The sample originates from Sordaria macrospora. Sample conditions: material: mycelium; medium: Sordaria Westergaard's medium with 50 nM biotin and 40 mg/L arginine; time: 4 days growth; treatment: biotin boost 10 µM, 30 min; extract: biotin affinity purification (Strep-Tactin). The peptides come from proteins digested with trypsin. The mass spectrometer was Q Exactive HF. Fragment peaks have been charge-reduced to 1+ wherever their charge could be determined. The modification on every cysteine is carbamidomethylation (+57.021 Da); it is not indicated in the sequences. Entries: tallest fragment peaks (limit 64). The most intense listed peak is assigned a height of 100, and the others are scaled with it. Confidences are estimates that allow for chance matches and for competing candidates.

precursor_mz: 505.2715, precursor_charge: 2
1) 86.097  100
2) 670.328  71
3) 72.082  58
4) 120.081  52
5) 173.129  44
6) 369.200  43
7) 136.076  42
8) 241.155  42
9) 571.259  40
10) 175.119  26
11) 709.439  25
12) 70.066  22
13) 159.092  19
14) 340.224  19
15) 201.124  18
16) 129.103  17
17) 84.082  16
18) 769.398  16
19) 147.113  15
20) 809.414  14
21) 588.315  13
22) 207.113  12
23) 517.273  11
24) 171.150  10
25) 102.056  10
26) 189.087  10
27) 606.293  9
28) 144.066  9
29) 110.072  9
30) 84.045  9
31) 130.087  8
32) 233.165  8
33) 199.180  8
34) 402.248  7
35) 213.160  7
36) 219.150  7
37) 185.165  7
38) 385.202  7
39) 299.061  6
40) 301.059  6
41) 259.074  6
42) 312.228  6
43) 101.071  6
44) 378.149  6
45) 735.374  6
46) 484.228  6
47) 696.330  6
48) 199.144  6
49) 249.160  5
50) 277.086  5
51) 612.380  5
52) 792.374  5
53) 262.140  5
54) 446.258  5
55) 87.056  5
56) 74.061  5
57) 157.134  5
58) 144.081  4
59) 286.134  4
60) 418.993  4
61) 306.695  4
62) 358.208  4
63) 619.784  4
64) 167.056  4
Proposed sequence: (fo)-VLVVSDHGR
Confidence: fair, 80%
Observed mass: 1008.528 Da
Fragment annotation:
ion	m/z
Imm-V	72.082
Imm-L/I	86.097
Imm-H	110.072
internal-VV-28	171.150
y1	175.119
internal-VV	199.144
a2	213.160
b2	241.155
y5^2+	286.134
a3	312.228
b3	340.224
y3	369.200
y7^2+	385.202
y4	484.228
y5	571.259
y6	670.328
y7	769.398